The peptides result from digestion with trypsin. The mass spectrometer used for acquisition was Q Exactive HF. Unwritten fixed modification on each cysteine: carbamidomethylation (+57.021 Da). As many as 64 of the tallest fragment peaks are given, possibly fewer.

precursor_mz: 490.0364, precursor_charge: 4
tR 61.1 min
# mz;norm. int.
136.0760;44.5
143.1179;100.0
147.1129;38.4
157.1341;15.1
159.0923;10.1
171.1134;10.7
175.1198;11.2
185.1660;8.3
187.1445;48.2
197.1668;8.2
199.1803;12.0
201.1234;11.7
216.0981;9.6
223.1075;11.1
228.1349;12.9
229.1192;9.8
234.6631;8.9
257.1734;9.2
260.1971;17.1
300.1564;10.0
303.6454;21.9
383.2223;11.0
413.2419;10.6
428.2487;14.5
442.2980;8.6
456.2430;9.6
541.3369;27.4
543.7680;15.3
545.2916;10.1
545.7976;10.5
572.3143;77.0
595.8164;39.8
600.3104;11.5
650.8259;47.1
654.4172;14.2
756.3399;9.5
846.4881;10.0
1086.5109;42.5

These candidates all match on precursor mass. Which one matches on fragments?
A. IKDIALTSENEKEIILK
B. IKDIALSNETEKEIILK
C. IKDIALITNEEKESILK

Answer C: IKDIALITNEEKESILK.

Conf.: 98%
Peak assignments: 147.1129 [y(1)], 260.1971 [y(2)], 187.1445 [y(3)++], 846.4881 [y(7)], 545.2916 [y(9)++], 595.8164 [y(10)++], 541.3369 [b(5)], 654.4172 [b(6)], 442.2980 [y(4)-H2O], 300.1564 [internal DIA], 413.2419 [internal DIAL], 428.2487 [internal KDIA], 545.7976 [y(9)++ 13C]